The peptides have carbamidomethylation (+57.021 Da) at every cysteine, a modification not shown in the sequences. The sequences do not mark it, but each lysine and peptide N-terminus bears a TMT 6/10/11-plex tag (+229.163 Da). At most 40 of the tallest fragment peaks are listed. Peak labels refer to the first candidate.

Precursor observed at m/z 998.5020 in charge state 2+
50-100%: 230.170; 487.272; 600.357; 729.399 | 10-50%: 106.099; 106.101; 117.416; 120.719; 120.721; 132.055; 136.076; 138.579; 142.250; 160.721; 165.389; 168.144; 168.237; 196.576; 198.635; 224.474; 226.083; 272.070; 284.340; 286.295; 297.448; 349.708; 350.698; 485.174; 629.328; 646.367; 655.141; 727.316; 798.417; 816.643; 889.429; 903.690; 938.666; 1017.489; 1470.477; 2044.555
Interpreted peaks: b2 +QE (487.272) | b3 +I (600.357) | b4 +E (729.399) | b5 +C (889.429) | b6 +Q (1017.489) | immonium Y (136.076) | whole tag (230.170)
Hits:
#1 QEIECQNQEYSLLL | tentative, 55%

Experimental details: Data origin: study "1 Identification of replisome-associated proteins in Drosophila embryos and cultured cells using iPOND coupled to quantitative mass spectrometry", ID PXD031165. The sample was prepared from Drosophila melanogaster. Recorded for this sample: material: whole embryos; time: 3-5 h after egg laying (post-MZT); extract: iPOND streptavidin pull-down of EdU-labelled nascent chromatin; multiplexed conditions: EdU pulse and thymidine chase replicates. Protein cleavage by trypsin. Fragmentation | HCD.